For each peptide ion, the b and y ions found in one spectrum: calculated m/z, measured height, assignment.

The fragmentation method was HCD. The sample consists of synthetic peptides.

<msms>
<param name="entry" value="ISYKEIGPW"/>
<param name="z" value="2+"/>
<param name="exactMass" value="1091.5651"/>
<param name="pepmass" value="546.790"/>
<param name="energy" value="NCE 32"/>
<Mz>201.123 205.097 302.150 359.171 472.255 601.298 621.324 729.393 734.408 791.430 892.456 979.488</Mz>
<ab>43 10 76 39 10 6 43 29 11 61 72 100</ab>
<ion>"b2" "y1" "y2" "y3" "y4" "y5" "b5" "y6" "b6" "b7" "y7" "y8"</ion>
</msms>

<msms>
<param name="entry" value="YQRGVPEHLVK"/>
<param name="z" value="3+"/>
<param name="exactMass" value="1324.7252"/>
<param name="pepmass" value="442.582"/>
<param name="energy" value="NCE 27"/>
<Mz>147.113 224.619 246.181 248.666 253.130 292.129 302.664 351.190 359.265 361.713 415.711 448.230 484.241 496.324 505.252 517.809 540.783 581.838 590.317 604.320 625.367 722.420 830.416 967.474</Mz>
<ab>19 2 8 12 8 3 14 8 11 100 3 3 37 22 18 7 24 18 8 62 12 58 11 2</ab>
<ion>"y1" "b3++" "y2" "y4++" "b4++" "b2" "b5++" "b6++" "y3" "y6++" "b7++" "b3" "b8++" "y4" "b4" "y9++" "b9++" "y10++" "b10++" "b5" "y5" "y6" "b7" "b8"</ion>
</msms>

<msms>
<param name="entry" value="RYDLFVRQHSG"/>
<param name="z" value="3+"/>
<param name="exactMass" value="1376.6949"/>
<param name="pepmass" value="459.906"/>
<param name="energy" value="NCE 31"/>
<Mz>163.071 300.130 320.172 342.183 415.717 435.199 472.259 475.764 539.793 548.283 584.290 608.323 683.358 695.351 830.427</Mz>
<ab>48 6 3 2 3 46 13 35 79 30 10 100 11 15 4</ab>
<ion>"y2" "y3" "b2" "y6++" "y7++" "b3" "y8++" "b7++" "b8++" "b4" "y5" "b9++" "y6" "b5" "y7"</ion>
</msms>